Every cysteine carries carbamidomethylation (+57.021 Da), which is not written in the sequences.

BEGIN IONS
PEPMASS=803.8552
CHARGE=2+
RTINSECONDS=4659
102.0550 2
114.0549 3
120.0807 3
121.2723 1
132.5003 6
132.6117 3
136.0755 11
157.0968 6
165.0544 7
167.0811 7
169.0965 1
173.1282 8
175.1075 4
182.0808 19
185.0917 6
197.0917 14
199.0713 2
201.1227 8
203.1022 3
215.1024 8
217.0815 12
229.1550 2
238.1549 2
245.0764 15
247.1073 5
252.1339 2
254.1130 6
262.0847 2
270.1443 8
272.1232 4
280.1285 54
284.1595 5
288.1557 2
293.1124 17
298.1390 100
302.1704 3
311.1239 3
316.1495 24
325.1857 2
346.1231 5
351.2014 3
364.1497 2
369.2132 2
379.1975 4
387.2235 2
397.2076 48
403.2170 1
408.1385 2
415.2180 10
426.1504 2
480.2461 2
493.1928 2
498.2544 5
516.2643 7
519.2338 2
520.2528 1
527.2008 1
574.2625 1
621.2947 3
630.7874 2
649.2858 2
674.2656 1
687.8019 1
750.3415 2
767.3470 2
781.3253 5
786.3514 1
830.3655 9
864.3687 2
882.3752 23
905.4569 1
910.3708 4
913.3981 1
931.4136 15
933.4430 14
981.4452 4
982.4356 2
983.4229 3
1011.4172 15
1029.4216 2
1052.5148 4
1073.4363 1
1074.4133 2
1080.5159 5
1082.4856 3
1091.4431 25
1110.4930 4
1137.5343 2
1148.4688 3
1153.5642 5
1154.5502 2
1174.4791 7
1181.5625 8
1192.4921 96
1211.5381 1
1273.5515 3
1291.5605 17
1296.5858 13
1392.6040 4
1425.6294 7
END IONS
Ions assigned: y1 +Y = 182.0808; y2 +E = 311.1239; y3 +D = 426.1504; y4 +T = 527.2008; y5 +F = 674.2656; y6 +R = 830.3655; y7 +T = 931.4136; y8 +C = 1091.4431; y9 +T = 1192.4921; y10 +V = 1291.5605; y11 +T = 1392.6040; b1 +(ac)-A = 114.0549; b2 +T = 215.1024; b3 +T = 316.1495; b4 +V = 415.2180; b5 +T = 516.2643; b8 +CTR = 933.4430; b9 +F = 1080.5159; b10 +T = 1181.5625; b11 +D = 1296.5858; b12 +E = 1425.6294; y2-H2O = 293.1124; y3-H2O = 408.1385; y7-H2O = 913.3981; y8-H2O = 1073.4363; y8-NH3 = 1074.4133; y9-H2O = 1174.4791; y10-H2O = 1273.5515; y11-H2O++ = 687.8019; b2-H2O = 197.0917; b3-H2O = 298.1390; b4-H2O = 397.2076; b5-H2O = 498.2544; a3 = 288.1557; a4 = 387.2235; a9 = 1052.5148; a10 = 1153.5642; internal TV-CO = 173.1282; internal TT-CO = 175.1075; internal TT-H2O = 185.0917; internal TD-H2O = 199.0713; internal TV = 201.1227; internal TT = 203.1022; internal TD = 217.0815; internal DE = 245.0764; internal TC = 262.0847; internal TTV-H2O = 284.1595; internal TTV = 302.1704; internal TDE = 346.1231; internal FTD = 364.1497; internal TTVT = 403.2170; internal FTDE = 493.1928; internal TCTR = 519.2338; internal RFTD = 520.2528; imm(E) = 102.0550; imm(F) = 120.0807; imm(Y) = 136.0755
ID: (ac)-ATTVTCTRFTDEY
ID confidence: 0.99
Molecular formula: C68H103N17O26S
Calculated monoisotopic mass: 1605.6981 Da
Explained intensity: 74%
Bonds covered: 12 of 12
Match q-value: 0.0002
Protein match: Calcium/calmodulin-dependent protein kinase type II subunit beta (CAMK2B, Q13554)
Location: 2-14
Measured neutral mass: 1605.696 Da

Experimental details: Source organism: Homo sapiens. Sample conditions: material: prefrontal cortex, sarkosyl-insoluble filament extract; clinical group: FTLD-TDP type C; extract: sarkosyl-insoluble, chymotrypsin digest; fraction: 2. The peptides come from proteins digested with chymotrypsin. Measured on Q Exactive Plus (HCD).